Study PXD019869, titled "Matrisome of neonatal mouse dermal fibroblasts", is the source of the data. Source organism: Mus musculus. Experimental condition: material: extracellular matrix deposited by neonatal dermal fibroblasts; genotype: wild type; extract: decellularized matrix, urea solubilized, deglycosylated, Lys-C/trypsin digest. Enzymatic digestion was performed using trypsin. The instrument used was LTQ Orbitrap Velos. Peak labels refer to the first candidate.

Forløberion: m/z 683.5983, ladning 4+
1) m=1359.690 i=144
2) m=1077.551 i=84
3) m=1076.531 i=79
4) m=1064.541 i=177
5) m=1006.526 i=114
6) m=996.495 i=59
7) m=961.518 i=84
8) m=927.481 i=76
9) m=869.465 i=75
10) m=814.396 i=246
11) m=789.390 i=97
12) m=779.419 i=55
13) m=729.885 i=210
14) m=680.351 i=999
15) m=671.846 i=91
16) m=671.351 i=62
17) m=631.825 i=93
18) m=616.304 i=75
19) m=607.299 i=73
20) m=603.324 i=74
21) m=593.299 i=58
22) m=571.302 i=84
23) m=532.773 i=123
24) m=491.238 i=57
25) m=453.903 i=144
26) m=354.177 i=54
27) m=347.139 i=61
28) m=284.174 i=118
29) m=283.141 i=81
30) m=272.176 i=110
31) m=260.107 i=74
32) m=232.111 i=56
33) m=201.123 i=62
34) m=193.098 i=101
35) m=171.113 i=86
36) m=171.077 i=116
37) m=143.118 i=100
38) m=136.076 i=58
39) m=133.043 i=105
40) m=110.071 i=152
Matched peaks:
y2 +HK	284.17
y4 +TW	571.30
y7 +AQV	869.47
y8 +H	1006.53
y11++ +GQA	631.83
y12 +P	1359.69
y12++	680.35
y12+++	453.90
y13++ +V	729.89
y14++ +V	779.42
b2 +VA	171.11
b8	814.40
b9 +L	927.48
y12-H2O++	671.35
y19-H2O++	1064.54
b10-H2O	996.50
a2	143.12
internal-LS	201.12
internal-C(+57.02)V-CO	232.11
internal-C(+57.02)V	260.11
internal-PGQ	283.14
internal-SC(+57.02)V	347.14
internal-PGQA	354.18
internal-PGQAH	491.24
imm H	110.07
imm C(cam)	133.04
Possible identities:
#1 VAEGQTLDLSC(+57.02)VVPGQAHAQVTWHK: secure, 99%
Formula: C119H187N35O37S | Monoisotopic mass: 2730.3548 Da | Precursor error: +3.4 ppm | Backbone bonds with an ion: 11 of 24 | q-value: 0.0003 | Protein match: Basement membrane-specific heparan sulfate proteoglycan core protein (Hspg2, Q05793) | Residues: 2160-2184 | Residues whose order the peaks leave open: V1-A2, E3-D8, S10-C11, G15-A17, A19-V21, T22-W23, H24-K25